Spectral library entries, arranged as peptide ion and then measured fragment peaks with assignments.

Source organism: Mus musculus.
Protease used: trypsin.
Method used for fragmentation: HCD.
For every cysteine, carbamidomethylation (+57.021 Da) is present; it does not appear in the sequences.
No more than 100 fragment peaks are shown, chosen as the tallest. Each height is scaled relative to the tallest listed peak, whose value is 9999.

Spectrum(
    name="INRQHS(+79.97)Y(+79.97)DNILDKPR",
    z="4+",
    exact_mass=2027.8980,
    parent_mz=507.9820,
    peak_list=[
    (1512.472,617),
    (1006.701,522),
    (914.513,699),
    (680.187,632),
    (657.405,1031),
    (652.282,878,"b10-H3PO4++"),
    (649.354,1618,"b5"),
    (644.728,912,"b9++"),
    (638.362,1119),
    (628.380,3484,"y5"),
    (609.208,561),
    (596.244,970,"b9-H3PO4++ isotope"),
    (595.741,887,"b9-H3PO4++"),
    (587.228,623),
    (543.129,560),
    (539.224,708),
    (515.294,6625,"y4"),
    (498.266,716,"y4-NH3"),
    (476.060,567),
    (468.654,566),
    (460.358,525),
    (445.251,890),
    (428.085,811),
    (418.086,705),
    (418.068,1415),
    (400.267,9999,"y3"),
    (384.235,751,"b3"),
    (383.241,559,"y3-NH3"),
    (272.172,6093,"y2"),
    (271.150,623,"int(NR)"),
    (256.238,857),
    (255.145,3872,"y2-NH3"),
    (226.118,859),
    (216.904,1260),
    (216.896,1274),
    (216.042,2824,"imm Y(ph)"),
    (212.139,1512),
    (205.107,676),
    (200.139,731,"a2"),
    (185.092,535),
    (183.113,645),
    (182.619,546),
    (178.134,715),
    (175.119,9262,"y1"),
    (173.129,645),
    (166.086,801),
    (157.109,1074,"y1-H2O"),
    (152.057,834),
    (147.102,818),
    (142.086,797),
    (140.082,1006),
    (131.082,652),
    (129.485,568),
    (129.103,6000),
    (125.086,459),
    (120.081,779),
    (116.071,578),
    (115.087,1171),
    (114.128,1092),
    (112.087,1034,"imm R-NH3"),
    (110.072,4960,"imm H"),
    (107.147,478),
    (102.056,524),
    (101.071,595,"imm Q")
]
)
Certainty: near certain, 99%

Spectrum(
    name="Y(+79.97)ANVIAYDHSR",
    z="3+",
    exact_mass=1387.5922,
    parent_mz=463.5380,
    peak_list=[
    (887.081,124),
    (871.405,207),
    (861.423,610,"y7"),
    (758.321,226),
    (748.337,1337,"y6"),
    (731.311,189,"y6-NH3"),
    (677.300,660,"y5"),
    (659.287,125,"y5-H2O"),
    (514.238,684,"y4"),
    (497.211,199,"y4-NH3"),
    (455.479,106),
    (429.117,190,"b3"),
    (418.197,169),
    (418.179,162),
    (416.157,104,"int(YDH)"),
    (401.122,108,"a3"),
    (399.210,2247,"y3"),
    (398.146,110),
    (384.094,111),
    (382.183,247,"y3-NH3"),
    (381.199,182,"y3-H2O"),
    (353.218,156),
    (327.202,127,"int(NVI)"),
    (315.074,176,"b2"),
    (314.090,291),
    (287.079,1351,"a2"),
    (285.155,245,"int(ANV)"),
    (282.181,192),
    (279.097,103,"int(YD)"),
    (268.129,188),
    (265.256,102),
    (262.151,304,"y2"),
    (253.093,152,"int(DH)"),
    (245.125,114,"y2-NH3"),
    (242.057,380),
    (240.134,432),
    (225.098,294,"int(HS)"),
    (216.042,9999,"a1"),
    (214.119,577,"int(NV)"),
    (213.160,217,"int(VI)"),
    (207.113,376),
    (197.092,160),
    (186.124,1549,"int(NV-CO)"),
    (186.088,818,"int(AN)"),
    (185.165,370,"int(VI-CO)"),
    (185.128,188,"int(IA)"),
    (175.119,876,"y1"),
    (170.081,107),
    (169.097,655),
    (169.061,178),
    (158.093,151,"y1-NH3"),
    (157.134,482,"int(IA-CO)"),
    (152.071,147),
    (141.102,438),
    (141.066,211),
    (136.076,1506,"imm Y"),
    (127.087,151),
    (118.065,935),
    (110.072,835,"imm H")
]
)
Certainty: near certain, 98%